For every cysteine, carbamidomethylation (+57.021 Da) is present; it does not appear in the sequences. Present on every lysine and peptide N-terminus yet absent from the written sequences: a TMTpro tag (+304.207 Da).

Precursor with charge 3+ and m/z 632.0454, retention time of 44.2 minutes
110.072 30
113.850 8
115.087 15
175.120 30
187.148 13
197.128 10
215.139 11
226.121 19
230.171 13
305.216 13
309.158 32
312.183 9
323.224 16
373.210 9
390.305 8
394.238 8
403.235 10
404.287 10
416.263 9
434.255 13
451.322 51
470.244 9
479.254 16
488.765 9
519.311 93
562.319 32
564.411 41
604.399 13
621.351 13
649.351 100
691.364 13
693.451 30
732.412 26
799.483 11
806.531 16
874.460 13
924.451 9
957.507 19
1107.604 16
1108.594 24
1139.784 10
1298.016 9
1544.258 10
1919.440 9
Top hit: EQSPQTLLELK
ID confidence: high
PTMs: only the fixed ones
Formula: C72[13C]14H146N16[15N]4O26
Theoretical neutral mass: 1893.1068 Da
Explained intensity: 39%
Bond coverage: 8 of 10
From protein: Protein phosphatase 1 regulatory inhibitor subunit 16B (Ppp1r16b, Q8VHQ3)
Location: 475-485
Peak identities: intact tag = 305.22 | b1 = 434.26 | y1 = 451.32 | b2 = 562.32 | y2 = 564.41 | a3 = 621.35 | b3 = 649.35 | y3 = 693.45 | y4 = 806.53 | b5 = 874.46 | b6-H2O = 957.51

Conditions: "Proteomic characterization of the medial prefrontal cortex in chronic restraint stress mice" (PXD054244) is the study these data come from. The sample analysed here came from Mus musculus. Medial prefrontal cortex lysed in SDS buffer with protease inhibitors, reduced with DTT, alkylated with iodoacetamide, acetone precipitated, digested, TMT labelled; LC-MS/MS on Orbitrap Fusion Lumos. Conditions of this sample: material: medial prefrontal cortex. Digestion of the proteins employed trypsin. MS/MS acquired on Orbitrap Fusion Lumos.